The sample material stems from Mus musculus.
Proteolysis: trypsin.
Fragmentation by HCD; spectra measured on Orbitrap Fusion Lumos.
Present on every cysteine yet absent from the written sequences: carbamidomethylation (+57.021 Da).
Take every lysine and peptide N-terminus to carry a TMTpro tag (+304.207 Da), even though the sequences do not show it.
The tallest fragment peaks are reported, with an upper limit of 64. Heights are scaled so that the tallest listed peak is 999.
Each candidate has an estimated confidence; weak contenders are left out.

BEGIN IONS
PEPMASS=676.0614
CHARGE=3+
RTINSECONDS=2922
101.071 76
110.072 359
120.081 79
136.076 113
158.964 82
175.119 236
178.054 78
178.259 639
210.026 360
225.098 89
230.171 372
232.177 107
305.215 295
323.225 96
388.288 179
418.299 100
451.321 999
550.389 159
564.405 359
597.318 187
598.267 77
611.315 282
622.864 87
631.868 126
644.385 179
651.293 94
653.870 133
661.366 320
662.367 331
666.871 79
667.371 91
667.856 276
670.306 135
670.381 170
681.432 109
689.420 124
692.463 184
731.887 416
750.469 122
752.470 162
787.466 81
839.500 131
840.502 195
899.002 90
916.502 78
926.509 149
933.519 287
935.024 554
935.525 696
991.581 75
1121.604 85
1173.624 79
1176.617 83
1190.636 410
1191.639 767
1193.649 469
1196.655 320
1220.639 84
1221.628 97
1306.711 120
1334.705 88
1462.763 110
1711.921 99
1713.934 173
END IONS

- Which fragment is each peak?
  451.321 -> y1, 564.405 -> y2, 692.463 -> y3, 418.299 -> b1, 1221.628 -> b7, 611.315 -> b7++, 1334.705 -> b8, 667.856 -> b8++, 1462.763 -> b9, 731.887 -> b9++, 787.466 -> b4-NH3, 916.502 -> b5-NH3, 1306.711 -> a8, 670.381 -> precursor-NH3+++, 101.071 -> imm Q, 305.215 -> cleaved tag

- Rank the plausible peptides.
  LRTEECQLQLK
Match probability: 98%
Other contenders: n/a

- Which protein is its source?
  Protein phosphatase 1 regulatory subunit 21 (Ppp1r21, Q3TDD9), residues 195 to 205.